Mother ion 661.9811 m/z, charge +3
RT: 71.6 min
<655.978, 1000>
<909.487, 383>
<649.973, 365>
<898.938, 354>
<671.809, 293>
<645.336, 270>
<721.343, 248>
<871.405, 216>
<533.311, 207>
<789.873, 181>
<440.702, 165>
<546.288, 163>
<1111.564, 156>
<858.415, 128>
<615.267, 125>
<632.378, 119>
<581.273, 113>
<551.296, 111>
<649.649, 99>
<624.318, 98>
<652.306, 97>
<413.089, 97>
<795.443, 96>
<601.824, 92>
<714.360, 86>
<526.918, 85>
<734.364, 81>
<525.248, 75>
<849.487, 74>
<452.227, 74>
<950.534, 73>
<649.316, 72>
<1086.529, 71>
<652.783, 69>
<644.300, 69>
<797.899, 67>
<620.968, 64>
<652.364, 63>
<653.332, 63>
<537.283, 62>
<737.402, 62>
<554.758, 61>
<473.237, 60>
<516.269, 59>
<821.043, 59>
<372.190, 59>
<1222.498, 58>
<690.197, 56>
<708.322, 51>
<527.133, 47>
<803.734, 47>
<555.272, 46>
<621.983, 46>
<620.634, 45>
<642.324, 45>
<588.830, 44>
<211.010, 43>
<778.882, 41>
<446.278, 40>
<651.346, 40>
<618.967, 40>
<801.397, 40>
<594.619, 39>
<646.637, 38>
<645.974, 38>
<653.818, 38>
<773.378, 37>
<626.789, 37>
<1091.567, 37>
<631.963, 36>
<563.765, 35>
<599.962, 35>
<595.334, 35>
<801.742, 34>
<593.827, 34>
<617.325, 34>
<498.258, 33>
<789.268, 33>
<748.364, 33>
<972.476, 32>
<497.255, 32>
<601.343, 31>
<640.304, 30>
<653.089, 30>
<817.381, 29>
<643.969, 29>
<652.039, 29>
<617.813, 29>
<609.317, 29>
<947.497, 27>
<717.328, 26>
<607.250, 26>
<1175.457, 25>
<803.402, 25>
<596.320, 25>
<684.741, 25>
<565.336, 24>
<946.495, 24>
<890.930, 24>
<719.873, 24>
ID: ELYHVISFDGSYVNYR and a sodium ion in place of a proton (+21.982 Da), position not fixed by the fragments
Certainty: highly likely
Protein: DNA-directed RNA polymerase II subunit RPB1 (Polr2a, P08775); Position in protein: 1381-1396; Observed mass: 1982.921 Da
Ions assigned: 655.978: p-H2O 3+, 671.809: y11 2+, 721.343: y12 2+, 871.405: y14 2+, 789.873: y13 2+, 858.415: y7, 615.267: y10 2+, 581.273: y14 3+, 551.296: y4, 624.318: b5-H2O, 714.360: y5, 526.918: y13 3+, 525.248: b4-H2O, 452.227: y3, 737.402: b6-H2O, 554.758: b9-H2O 2+, 708.322: b12-H2O 2+, 642.324: b5, 618.967: y15 3+, 801.397: y6, 626.789: b11-H2O 2+, 563.765: b9 2+, 717.328: b12 2+

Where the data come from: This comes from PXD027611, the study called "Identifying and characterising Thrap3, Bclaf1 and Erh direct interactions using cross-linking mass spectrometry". The biological source of the sample is Mus musculus. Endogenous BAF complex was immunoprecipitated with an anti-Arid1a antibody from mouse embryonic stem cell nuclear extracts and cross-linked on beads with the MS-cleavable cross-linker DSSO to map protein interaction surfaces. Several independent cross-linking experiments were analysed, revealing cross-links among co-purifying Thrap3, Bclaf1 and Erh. The sample: strain: mouse embryonic stem cells; material: nuclear extract; treatment: DSSO cross-linking; extract: anti-ARID1A immunoprecipitation, high-pH reversed-phase fractionated. Proteolysis: trypsin. The mass spectrometer used was Orbitrap Fusion Lumos, with CID as the fragmentation method.